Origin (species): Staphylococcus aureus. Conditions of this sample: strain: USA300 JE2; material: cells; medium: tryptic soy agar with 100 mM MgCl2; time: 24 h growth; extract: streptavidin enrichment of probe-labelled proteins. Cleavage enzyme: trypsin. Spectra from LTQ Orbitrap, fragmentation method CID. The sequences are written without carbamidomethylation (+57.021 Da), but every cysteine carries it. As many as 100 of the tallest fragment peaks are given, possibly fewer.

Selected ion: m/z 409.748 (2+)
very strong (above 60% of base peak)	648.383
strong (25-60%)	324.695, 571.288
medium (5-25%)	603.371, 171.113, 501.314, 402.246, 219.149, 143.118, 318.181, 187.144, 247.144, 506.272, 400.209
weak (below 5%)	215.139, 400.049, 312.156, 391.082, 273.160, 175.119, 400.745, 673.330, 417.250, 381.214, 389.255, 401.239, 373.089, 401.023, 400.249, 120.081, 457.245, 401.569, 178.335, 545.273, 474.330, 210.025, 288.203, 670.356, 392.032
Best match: AVFVNIR, secure, 98%
Theoretical neutral mass: 817.4810 Da
Bond coverage: 5 of 6
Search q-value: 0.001
Labelled peaks:
y5: 648.38
y5++: 324.70
b2: 171.11
y4: 501.31
y3: 402.25
internal VF-CO: 219.15
a2: 143.12
b3: 318.18
internal VF: 247.14
y1: 175.12
precursor-H2O++: 400.75
b4: 417.25
a4: 389.26
precursor-NH3++: 401.24
immonium F: 120.08
y2: 288.20